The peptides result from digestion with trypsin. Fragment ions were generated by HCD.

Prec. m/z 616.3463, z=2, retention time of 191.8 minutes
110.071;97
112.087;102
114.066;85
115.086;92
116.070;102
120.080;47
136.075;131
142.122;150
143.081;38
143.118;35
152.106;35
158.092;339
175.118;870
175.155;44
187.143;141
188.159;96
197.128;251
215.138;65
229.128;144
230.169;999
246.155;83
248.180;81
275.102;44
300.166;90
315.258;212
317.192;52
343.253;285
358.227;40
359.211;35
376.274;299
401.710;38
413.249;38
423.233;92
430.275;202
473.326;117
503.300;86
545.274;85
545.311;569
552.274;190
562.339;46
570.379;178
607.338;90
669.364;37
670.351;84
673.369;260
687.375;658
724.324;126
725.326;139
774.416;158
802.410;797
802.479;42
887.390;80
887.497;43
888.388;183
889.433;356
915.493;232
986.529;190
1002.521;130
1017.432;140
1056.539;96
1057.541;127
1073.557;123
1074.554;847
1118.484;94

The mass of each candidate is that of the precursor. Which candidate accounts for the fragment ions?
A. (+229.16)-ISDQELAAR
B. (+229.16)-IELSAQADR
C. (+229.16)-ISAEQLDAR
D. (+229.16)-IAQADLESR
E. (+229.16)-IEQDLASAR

A fits best. Ion matches (b and y): 12 for A, 3 for B, 7 for C, 3 for D and 5 for E.

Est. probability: 99%
Peak annotations: {"230.17": "tag ion", "175.12": "y1", "802.41": "b5", "687.38": "y6", "545.31": "b3", "889.43": "y8", "158.09": "y1-NH3", "343.25": "b1", "673.37": "b4", "915.49": "b6", "315.26": "a1", "430.28": "y4", "986.53": "b7", "774.42": "a5", "229.13": "y2-NH3", "112.09": "Imm-R-NH3", "115.09": "int. AA-CO", "607.34": "p-H2O++", "300.17": "y3-NH3", "670.35": "y6-NH3", "246.16": "y2", "317.19": "y3", "887.50": "a6", "413.25": "y4-NH3", "143.08": "int. AA", "669.36": "y6-H2O"}